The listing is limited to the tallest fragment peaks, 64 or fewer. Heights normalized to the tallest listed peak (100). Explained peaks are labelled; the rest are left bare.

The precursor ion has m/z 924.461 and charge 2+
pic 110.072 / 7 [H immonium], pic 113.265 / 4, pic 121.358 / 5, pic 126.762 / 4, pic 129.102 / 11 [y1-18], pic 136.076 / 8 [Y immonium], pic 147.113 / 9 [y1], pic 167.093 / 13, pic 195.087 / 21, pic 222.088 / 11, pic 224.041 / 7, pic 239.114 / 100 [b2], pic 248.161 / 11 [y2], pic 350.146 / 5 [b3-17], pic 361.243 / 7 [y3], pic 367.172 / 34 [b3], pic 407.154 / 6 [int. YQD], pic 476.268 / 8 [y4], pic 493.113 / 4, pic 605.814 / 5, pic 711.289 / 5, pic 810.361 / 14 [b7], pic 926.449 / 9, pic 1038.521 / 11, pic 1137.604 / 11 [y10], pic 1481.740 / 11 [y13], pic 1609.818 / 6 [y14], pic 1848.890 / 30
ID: THQSQEVISAYQDLTK
Match confidence: confident
Modified residues: none
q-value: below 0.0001
Source protein: Lysine--tRNA ligase (lysS, P37477)
Residues: 40-55
Protein's organism: Bacillus subtilis

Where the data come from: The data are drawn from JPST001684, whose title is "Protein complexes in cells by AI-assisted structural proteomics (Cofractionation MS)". Derived from Bacillus subtilis subsp. subtilis str. 168. Sample conditions: strain: 168. Cleavage enzyme: trypsin. The instrument in this experiment was Q Exactive.